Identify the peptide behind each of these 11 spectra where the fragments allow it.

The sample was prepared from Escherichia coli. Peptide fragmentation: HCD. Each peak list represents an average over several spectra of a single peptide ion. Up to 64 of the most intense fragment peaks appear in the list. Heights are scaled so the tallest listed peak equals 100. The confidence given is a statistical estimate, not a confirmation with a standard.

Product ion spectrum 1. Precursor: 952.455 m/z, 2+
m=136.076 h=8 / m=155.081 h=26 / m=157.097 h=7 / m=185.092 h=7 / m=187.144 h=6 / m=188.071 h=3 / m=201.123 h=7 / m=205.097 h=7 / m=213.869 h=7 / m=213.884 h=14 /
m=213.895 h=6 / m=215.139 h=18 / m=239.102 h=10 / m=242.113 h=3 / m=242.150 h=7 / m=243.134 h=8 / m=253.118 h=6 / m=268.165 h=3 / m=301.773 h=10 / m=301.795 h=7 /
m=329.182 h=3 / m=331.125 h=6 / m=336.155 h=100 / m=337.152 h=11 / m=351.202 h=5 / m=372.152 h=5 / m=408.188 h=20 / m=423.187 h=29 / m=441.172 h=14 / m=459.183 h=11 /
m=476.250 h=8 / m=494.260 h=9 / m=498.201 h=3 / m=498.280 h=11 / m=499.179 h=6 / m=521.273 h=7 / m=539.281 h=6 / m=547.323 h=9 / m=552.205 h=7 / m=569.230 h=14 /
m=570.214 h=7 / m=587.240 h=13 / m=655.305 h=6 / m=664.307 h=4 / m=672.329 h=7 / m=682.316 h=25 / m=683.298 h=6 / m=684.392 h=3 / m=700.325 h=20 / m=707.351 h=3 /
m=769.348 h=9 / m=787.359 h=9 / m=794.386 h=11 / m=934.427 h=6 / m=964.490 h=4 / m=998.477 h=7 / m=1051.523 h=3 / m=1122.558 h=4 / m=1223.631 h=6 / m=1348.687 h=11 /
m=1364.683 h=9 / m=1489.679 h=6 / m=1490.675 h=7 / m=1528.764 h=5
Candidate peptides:
1. EPGAALETSAANAGQISPGY | 90%
Mods: none
Species: Escherichia coli
Annotated peaks: 136.08 Imm-Y; 239.10 y(2); 242.11 internal-SPG; 329.18 internal-QIS; 336.16 y(3); 337.15 b(4)-H2O; 408.19 b(5)-H2O; 423.19 y(4); 521.27 b(6)-H2O; 539.28 b(6); 998.48 b(11)

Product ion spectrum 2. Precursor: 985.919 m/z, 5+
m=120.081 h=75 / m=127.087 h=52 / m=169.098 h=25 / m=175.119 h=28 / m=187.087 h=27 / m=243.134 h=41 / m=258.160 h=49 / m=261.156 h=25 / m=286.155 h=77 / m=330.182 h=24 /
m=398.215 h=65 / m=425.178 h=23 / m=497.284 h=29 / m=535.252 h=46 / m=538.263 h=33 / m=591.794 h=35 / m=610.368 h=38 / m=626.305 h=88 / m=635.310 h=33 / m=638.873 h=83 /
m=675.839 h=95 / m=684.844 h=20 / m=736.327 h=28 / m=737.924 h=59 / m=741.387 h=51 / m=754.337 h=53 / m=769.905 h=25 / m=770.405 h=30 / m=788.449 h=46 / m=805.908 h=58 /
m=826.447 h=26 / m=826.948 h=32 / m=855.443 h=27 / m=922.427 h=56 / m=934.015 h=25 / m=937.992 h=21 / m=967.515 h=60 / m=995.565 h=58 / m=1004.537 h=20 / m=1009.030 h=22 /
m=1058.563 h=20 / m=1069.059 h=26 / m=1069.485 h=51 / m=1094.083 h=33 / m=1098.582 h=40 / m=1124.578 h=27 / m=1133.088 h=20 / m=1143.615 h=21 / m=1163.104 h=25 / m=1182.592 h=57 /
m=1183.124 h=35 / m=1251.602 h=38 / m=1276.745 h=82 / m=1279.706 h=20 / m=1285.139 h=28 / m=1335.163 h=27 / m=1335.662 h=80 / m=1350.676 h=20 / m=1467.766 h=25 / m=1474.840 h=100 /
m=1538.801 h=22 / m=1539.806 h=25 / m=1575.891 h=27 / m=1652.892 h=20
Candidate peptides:
1. DTHALSEPAFISVLEVLAANGVDVIVQENNGFTPTPAISNAILVHNK | 99%
Mods: none
Annotated peaks: 120.08 Imm-F; 169.10 internal-PA; 243.13 internal-LE; 261.16 y(2); 398.22 y(3); 425.18 b(4); 497.28 y(4); 535.25 b(10)++; 538.26 b(5); 591.79 b(11)++; 610.37 y(5); 626.31 b(12)-H2O++; 635.31 b(12)++; 638.87 y(12)++; 675.84 b(13)-H2O++; 684.84 b(13)++; 736.33 b(7)-H2O; 737.92 y(14)++; 741.39 b(14)++; 754.34 b(7); 788.45 y(15)++; 805.91 b(15)++; 826.45 y(23)+++; 855.44 b(16)++; 922.43 b(9); 995.57 y(9); 1004.54 y(19)++; 1069.06 y(20)++; 1124.58 y(21)-NH3++; 1133.09 y(21)++; 1182.59 b(11); 1251.60 b(12)-H2O; 1276.75 y(12); 1350.68 b(13)-H2O; 1474.84 y(14); 1575.89 y(15)

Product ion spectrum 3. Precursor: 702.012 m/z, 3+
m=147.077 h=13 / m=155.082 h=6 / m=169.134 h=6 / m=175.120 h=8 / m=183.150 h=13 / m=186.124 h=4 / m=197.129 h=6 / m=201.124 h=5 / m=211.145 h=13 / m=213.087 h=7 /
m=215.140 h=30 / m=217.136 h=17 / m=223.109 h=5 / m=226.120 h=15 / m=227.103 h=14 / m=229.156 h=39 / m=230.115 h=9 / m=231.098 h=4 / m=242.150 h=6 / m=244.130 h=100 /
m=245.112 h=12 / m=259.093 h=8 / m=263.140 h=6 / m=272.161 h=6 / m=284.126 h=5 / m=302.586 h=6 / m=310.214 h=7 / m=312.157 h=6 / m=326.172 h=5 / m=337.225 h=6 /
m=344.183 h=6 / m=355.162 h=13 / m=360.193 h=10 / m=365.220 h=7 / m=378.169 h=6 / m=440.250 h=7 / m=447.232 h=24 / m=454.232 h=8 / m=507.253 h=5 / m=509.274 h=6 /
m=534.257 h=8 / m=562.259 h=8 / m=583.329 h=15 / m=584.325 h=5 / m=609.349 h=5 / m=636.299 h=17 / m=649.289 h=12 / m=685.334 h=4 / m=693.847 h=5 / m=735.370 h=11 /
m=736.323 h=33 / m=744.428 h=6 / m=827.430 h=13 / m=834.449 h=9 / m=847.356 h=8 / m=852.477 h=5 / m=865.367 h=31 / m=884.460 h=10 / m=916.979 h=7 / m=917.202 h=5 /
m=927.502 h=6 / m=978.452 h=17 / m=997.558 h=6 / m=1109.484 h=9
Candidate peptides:
1. E(pyro)EILQSLALM(ox)LESSDGSQR | 90%
Mods: cyclisation to pyroglutamate on E1 and oxidation on M10
Species: Escherichia coli
Annotated peaks: 175.12 y(1); 213.09 a(2); 272.16 internal-SLA; 326.17 a(3); 447.23 y(4); 562.26 y(5); 649.29 y(6); 736.32 y(7); 847.36 y(8)-H2O; 865.37 y(8); 978.45 y(9)

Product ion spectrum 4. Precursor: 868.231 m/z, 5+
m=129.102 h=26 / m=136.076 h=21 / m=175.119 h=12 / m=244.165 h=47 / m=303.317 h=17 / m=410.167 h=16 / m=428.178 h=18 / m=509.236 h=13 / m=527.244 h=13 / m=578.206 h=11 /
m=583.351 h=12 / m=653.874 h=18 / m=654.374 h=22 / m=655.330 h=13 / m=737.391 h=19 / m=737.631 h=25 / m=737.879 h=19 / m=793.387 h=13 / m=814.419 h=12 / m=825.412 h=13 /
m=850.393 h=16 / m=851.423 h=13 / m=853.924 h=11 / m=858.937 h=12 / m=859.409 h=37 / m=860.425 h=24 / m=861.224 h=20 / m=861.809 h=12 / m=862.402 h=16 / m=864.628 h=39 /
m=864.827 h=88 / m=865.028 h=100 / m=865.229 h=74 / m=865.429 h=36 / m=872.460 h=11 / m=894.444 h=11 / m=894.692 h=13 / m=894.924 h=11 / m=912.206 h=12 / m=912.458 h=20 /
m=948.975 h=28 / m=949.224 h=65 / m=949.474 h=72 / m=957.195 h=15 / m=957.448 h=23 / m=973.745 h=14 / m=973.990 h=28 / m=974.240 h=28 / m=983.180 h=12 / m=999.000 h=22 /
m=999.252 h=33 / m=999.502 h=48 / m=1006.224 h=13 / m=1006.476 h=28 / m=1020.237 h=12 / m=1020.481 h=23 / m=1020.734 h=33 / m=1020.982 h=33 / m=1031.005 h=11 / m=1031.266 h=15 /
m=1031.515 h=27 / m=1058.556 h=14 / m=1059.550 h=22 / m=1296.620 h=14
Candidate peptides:
1. ESGATVFAYHVNDPERYGVVEFDKN(deam)GTAISLEEKPLEPK | 50%
2. ESGATVFAYHVN(deam)DPERYGVVEFDKNGTAISLEEKPLEPK | 10%
The fragments leave the site open.
Annotated peaks (best match): 129.10 y(1)-H2O; 136.08 Imm-Y; 244.17 y(2); 428.18 b(5)-H2O; 527.24 b(6)-H2O; 583.35 y(5); 864.63 prec-H2O^5; 864.83 prec-NH3^5; 865.03 prec-NH3^5 isotope; 865.23 prec-NH3^5 2nd isotope; 865.43 prec-NH3^5 3rd isotope

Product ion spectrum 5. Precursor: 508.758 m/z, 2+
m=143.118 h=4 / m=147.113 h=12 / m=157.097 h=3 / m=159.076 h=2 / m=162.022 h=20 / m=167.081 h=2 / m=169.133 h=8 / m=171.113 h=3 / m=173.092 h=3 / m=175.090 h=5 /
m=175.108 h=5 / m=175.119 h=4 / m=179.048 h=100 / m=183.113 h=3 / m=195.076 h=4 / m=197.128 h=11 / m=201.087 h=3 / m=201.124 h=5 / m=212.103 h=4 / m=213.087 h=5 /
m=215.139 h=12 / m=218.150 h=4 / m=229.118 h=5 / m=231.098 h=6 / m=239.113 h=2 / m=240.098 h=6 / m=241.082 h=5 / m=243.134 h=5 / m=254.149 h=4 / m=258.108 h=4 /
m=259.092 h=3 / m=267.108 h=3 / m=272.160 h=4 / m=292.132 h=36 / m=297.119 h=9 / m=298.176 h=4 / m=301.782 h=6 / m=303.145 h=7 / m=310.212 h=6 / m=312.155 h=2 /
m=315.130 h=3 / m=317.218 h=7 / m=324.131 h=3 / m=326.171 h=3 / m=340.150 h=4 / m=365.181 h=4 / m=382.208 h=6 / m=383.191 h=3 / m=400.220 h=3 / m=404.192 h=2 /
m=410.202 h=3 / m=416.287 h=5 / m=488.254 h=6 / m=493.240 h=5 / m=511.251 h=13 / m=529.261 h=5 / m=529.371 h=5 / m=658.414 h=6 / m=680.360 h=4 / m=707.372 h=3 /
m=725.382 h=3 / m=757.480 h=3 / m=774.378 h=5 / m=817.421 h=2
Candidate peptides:
1. EQGLTPVLC(cam) | 99%
Mods: carbamidomethylation on C9
Species: Escherichia coli
Annotated peaks: 143.12 internal-GL-CO; 169.13 internal-PV-CO; 171.11 internal-GL; 179.05 y(1); 197.13 internal-PV; 215.14 internal-LT; 240.10 b(2)-H2O; 241.08 b(2)-NH3; 254.15 internal-GLT-H2O; 258.11 b(2); 272.16 internal-GLT; 292.13 y(2); 297.12 b(3)-H2O; 298.18 internal-TPV; 310.21 internal-PVL; 315.13 b(3); 400.22 internal-QGLT; 410.20 b(4)-H2O; 488.25 y(4); 511.25 b(5)-H2O; 529.26 b(5); 707.37 b(7)-H2O; 725.38 b(7)

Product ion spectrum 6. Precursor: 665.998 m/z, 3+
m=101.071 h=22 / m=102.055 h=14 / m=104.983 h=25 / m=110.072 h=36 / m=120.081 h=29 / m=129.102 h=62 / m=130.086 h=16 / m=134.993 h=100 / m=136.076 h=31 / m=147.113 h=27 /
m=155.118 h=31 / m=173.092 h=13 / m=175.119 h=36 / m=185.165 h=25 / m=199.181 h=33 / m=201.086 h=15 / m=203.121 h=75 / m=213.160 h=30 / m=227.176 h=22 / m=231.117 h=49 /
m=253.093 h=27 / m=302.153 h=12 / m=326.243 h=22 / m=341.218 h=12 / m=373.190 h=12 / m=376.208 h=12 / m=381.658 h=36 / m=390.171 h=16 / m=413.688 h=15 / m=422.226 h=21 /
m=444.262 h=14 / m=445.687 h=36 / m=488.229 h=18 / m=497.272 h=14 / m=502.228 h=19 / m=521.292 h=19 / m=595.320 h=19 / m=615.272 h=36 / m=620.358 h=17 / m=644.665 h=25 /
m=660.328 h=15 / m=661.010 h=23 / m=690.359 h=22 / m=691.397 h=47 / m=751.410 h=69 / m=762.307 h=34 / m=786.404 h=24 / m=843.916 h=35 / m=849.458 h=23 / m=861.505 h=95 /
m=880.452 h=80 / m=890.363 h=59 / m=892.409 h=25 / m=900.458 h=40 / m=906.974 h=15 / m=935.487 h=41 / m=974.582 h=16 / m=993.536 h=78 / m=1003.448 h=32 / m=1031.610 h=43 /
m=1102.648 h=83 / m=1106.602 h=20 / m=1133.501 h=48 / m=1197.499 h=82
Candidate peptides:
1. DRDEVM(ox)QILEGVEYKR | 99%
Mods: oxidation on M6
Annotated peaks: 101.07 Imm-Q; 102.06 Imm-E; 136.08 Imm-Y; 175.12 y(1); 376.21 y(6)++; 381.66 b(6)++; 445.69 b(7)++; 497.27 y(8)++; 502.23 b(8)++; 595.32 y(4); 615.27 b(5); 644.67 prec-CH4SO+++; 660.33 prec-NH3+++; 751.41 y(6); 762.31 b(6); 880.45 y(7); 890.36 b(7); 993.54 y(8); 1003.45 b(8)

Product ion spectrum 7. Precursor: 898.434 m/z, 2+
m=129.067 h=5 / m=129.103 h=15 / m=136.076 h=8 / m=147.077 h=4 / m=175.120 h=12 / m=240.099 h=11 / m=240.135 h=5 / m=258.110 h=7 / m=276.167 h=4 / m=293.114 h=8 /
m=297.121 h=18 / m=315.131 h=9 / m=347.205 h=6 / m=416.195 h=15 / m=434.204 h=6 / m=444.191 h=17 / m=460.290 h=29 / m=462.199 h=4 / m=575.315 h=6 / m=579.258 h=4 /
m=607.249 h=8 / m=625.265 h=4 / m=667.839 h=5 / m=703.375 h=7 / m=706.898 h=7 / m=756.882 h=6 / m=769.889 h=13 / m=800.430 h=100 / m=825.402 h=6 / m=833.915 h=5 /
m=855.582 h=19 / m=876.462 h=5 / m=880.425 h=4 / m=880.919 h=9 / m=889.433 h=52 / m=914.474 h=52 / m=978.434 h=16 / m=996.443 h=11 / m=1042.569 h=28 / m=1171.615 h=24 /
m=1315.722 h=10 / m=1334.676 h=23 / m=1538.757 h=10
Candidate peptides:
1. EQGFYEKNPGADIATR | 99%
Mods: none
Annotated peaks: 129.07 internal-GA; 136.08 Imm-Y; 175.12 y(1); 240.10 b(2)-H2O; 258.11 b(2); 276.17 y(2); 293.11 internal-YE; 297.12 b(3)-H2O; 315.13 b(3); 347.21 y(3); 434.20 a(4); 444.19 b(4)-H2O; 460.29 y(4); 462.20 b(4); 575.32 y(5); 607.25 b(5)-H2O; 625.27 b(5); 667.84 y(12)++; 703.38 y(7); 769.89 y(14)++; 800.43 y(8); 825.40 y(15)-NH3++; 833.92 y(15)++; 889.43 prec-H2O++; 914.47 y(9); 978.43 b(8)-H2O; 996.44 b(8); 1042.57 y(10); 1171.62 y(11); 1334.68 y(12); 1538.76 y(14)

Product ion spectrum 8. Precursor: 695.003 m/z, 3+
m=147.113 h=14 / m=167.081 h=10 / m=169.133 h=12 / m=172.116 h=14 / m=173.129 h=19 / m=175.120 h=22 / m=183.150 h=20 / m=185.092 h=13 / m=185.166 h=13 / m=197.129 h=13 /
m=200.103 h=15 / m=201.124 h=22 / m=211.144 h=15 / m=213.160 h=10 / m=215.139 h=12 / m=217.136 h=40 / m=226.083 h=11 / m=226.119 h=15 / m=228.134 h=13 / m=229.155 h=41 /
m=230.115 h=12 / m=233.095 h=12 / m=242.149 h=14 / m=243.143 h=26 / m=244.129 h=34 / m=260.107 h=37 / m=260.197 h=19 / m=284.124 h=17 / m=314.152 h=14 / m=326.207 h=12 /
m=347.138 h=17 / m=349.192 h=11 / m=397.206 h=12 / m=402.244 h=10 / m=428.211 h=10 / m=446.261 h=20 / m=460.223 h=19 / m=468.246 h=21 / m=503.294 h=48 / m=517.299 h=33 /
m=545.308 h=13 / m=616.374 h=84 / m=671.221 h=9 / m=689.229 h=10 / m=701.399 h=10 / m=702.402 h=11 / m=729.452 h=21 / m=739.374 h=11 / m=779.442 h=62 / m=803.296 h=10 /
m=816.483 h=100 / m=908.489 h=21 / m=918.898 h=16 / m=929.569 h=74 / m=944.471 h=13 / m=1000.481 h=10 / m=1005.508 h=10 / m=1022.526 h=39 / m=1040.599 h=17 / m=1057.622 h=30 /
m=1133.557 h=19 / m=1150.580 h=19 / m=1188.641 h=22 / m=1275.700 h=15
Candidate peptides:
1. EMMNNSLIQNEYLTNLR | 99%
Mods: none
Annotated peaks: 175.12 y(1); 233.10 a(2); 243.14 y(4)-H2O++; 402.24 y(3); 503.29 y(4); 616.37 y(5); 689.23 b(6)-H2O; 779.44 y(6); 803.30 b(7)-NH3; 908.49 y(7); 1005.51 y(8)-NH3; 1022.53 y(8); 1133.56 y(9)-NH3; 1150.58 y(9)

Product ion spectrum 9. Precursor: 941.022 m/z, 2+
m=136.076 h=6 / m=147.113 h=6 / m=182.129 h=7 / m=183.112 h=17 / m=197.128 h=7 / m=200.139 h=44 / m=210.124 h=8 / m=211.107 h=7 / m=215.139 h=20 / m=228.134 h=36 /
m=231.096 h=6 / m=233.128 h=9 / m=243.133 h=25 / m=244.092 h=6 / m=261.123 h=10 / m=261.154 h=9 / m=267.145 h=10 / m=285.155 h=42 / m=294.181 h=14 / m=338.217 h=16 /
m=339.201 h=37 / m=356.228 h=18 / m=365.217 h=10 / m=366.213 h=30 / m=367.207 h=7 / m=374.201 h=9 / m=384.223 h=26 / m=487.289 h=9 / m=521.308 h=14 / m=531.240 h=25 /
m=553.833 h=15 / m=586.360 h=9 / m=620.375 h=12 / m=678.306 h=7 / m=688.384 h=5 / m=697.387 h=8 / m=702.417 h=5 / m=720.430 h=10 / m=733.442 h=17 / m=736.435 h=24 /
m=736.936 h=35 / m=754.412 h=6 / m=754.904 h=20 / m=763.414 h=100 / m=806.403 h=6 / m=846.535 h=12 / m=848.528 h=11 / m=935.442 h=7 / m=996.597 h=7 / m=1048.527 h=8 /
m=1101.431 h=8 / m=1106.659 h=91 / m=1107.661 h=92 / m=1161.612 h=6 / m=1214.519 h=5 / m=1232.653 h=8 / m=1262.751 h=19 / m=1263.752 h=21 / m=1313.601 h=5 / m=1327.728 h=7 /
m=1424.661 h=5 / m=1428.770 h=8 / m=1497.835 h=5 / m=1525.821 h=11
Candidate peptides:
1. ELLPPVALLEKFPATEN | 99%
Mods: none
Species: Escherichia coli
Annotated peaks: 215.14 a(2); 243.13 b(2); 244.09 y(2)-H2O; 294.18 internal-PPV; 365.22 internal-PPVA; 531.24 y(5); 678.31 y(6); 702.42 b(7)-H2O; 720.43 b(7); 754.41 y(14)-H2O++; 754.90 y(14)-NH3++; 763.41 y(14)++; 806.40 y(7); 935.44 y(8); 1048.53 y(9); 1161.61 y(10); 1232.65 y(11); 1428.77 y(13); 1525.82 y(14)

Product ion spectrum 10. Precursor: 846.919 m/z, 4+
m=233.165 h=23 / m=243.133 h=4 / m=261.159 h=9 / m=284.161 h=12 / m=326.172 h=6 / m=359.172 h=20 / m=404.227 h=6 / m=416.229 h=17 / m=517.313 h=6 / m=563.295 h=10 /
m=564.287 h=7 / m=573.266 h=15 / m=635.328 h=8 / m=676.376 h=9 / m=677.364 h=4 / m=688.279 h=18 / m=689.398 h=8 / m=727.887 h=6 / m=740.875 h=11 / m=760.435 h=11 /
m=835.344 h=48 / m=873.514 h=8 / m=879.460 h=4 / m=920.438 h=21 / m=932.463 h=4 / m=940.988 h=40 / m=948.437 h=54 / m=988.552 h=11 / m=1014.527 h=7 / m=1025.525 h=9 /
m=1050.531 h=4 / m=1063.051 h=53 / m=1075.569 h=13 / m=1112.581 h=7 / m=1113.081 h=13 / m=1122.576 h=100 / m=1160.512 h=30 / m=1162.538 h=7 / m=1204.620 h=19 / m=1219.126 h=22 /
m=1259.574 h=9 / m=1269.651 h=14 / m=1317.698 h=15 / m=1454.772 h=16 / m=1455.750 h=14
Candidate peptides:
1. DRC(cam)N(deam)AAFLPDVPFPDTLHLESDLATALAASR | 90%
Mods: carbamidomethylation on C3 and deamidation on N4
Species: Escherichia coli
Annotated peaks: 326.17 internal-LPD; 404.23 y(4); 517.31 y(5); 564.29 internal-PDTLH; 677.36 internal-PDTLHL; 689.40 y(7); 727.89 y(14)++; 760.44 y(8); 873.51 y(9); 932.46 y(18)-NH3++; 940.99 y(18)++; 988.55 y(10); 1014.53 y(19)++; 1063.05 y(20)++; 1075.57 y(11); 1112.58 y(21)++; 1113.08 y(21)++ isotope; 1204.62 y(12); 1317.70 y(13); 1454.77 y(14)

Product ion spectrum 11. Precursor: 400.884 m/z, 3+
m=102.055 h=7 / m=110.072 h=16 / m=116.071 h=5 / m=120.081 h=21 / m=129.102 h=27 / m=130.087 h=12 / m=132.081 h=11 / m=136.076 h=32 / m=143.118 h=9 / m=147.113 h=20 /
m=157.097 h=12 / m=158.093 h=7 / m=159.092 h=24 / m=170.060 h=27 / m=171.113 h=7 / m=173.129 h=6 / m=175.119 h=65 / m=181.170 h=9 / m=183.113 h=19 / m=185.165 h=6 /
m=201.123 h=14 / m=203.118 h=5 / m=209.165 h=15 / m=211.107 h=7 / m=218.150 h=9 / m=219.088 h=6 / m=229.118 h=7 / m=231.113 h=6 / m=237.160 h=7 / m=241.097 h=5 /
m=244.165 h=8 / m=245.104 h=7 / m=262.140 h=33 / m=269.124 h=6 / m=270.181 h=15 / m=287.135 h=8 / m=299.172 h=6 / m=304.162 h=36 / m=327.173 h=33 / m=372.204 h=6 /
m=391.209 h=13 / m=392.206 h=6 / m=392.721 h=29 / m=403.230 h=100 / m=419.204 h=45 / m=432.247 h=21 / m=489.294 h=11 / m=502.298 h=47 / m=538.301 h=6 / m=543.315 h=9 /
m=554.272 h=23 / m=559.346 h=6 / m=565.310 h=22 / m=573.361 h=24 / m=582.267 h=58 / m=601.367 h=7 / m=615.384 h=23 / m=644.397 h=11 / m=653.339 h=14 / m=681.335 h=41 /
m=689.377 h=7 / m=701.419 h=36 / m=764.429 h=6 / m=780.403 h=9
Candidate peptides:
1. EGLHYVVVER | 99%
Mods: none
Annotated peaks: 102.06 a(1); 110.07 Imm-H; 136.08 Imm-Y; 143.12 internal-GL-CO; 158.09 y(1)-NH3; 171.11 internal-GL; 175.12 y(1); 201.12 internal-VE-CO; 211.11 internal-VE-H2O; 229.12 internal-VE; 287.14 y(2)-NH3; 304.16 y(2); 403.23 y(3); 419.20 b(4)-H2O; 502.30 y(4); 582.27 b(5)-H2O; 601.37 y(5); 681.34 b(6)-H2O; 764.43 y(6); 780.40 b(7)-H2O